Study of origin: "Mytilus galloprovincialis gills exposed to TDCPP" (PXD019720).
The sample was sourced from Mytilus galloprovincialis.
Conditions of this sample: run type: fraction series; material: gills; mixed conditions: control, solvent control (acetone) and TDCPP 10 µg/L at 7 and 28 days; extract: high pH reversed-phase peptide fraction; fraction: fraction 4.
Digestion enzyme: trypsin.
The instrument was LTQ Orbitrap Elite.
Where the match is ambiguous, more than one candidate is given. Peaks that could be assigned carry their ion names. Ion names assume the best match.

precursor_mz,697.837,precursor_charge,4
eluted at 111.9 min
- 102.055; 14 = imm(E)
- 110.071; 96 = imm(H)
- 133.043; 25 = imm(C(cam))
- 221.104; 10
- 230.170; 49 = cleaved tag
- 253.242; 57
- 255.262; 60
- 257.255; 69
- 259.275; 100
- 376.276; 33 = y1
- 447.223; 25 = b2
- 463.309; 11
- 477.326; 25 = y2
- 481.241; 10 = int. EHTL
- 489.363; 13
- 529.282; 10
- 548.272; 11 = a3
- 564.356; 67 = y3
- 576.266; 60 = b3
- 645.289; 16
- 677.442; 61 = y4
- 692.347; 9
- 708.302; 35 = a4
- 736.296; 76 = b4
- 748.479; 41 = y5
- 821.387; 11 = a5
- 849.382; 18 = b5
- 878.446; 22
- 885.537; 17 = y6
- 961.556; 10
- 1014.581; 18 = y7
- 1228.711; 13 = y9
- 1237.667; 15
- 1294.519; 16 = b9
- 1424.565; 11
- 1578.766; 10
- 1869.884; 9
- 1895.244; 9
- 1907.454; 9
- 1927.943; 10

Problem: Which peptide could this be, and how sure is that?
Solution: [TMT6plex]-GC[Carbamidomethyl]EC[Carbamidomethyl]LNESDEHTLEHALSTK[TMT6plex] (almost certain, 99%)

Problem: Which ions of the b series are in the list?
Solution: b2, b3, b4, b5 and b9.

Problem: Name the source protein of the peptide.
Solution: Thioredoxin-like protein 1 (MGAL_10B070038, A0A8B6BNP8), residues 133 to 152 (other genes whose proteins hold it: 1).